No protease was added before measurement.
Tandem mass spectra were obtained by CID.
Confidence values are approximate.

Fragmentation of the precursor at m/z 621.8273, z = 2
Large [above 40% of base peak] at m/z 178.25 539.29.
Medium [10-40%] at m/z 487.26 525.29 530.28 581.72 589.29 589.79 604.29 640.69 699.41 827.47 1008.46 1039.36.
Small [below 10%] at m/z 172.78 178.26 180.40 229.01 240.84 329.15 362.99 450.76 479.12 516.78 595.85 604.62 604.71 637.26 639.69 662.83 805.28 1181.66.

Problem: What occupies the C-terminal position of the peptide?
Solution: That is phenylalanine (F).

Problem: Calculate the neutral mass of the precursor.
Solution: Neutral mass = 2 × (m/z − 1.00728) = 1241.640 Da.

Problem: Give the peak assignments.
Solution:
329.15 → y2+
487.26 → b4+
699.41 → b6+
827.47 → b7+
539.29 → b9++
530.28 → b9-H2O++

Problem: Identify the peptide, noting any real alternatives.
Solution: KSRDVLQSYF
ID confidence: high, 99%

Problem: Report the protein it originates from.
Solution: Short transient receptor potential channel 4-associated protein (TRPC4AP, Q8TEL6), residues 574 to 583.

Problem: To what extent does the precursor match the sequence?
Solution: The calculated m/z comes out at 621.8275, for an error of -0.3 ppm.